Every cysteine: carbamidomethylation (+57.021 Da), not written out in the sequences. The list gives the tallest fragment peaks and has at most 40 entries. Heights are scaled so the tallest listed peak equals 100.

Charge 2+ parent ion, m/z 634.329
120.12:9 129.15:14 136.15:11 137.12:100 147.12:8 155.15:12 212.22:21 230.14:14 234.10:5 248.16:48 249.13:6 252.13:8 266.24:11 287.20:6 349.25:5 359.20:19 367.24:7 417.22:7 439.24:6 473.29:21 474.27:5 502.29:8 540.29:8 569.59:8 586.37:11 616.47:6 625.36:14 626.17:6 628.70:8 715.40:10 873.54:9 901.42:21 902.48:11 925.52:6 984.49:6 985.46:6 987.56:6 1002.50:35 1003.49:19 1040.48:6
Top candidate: EK(+8)TGEEINFGK(+8) (99%)
Mods: a heavy SILAC label on K2 and a heavy SILAC label on K11; Molecular formula: C42[13C]12H86N10[15N]4O20; Theoretical neutral mass: 1266.6427 Da; Matched intensity: 72%; From protein: Double-strand break repair protein MRE11 (MRE11, P49959); Protein positions: 406-416; Organism: Homo sapiens; Measured neutral mass: 1266.643 Da; Order not fixed by the main ion series: E1-K2, G4-E5
Peaks accounted for: 120.12 [Imm-F]; 137.12 [y1-18]; 155.15 [y1]; 212.22 [y2]; 248.16 [b2-18]; 266.24 [b2]; 349.25 [b3-18]; 359.20 [y3]; 367.24 [b3]; 473.29 [y4]; 474.27 [y4 M+1]; 586.37 [y5]; 625.36 [p-18^2+]; 715.40 [y6]; 901.42 [y8]; 902.48 [y8 M+1]; 984.49 [y9-18]; 985.46 [y9-17]; 1002.50 [y9]; 1003.49 [y9 M+1]

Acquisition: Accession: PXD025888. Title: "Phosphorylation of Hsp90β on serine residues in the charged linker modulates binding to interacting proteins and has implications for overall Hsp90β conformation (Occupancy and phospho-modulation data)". Derived from Homo sapiens. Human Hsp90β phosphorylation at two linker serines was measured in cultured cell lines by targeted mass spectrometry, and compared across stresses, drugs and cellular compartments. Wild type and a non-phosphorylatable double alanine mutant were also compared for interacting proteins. Mass spectrometer: Orbitrap Fusion. Expect fragment mass errors of up to 0.5 m/z.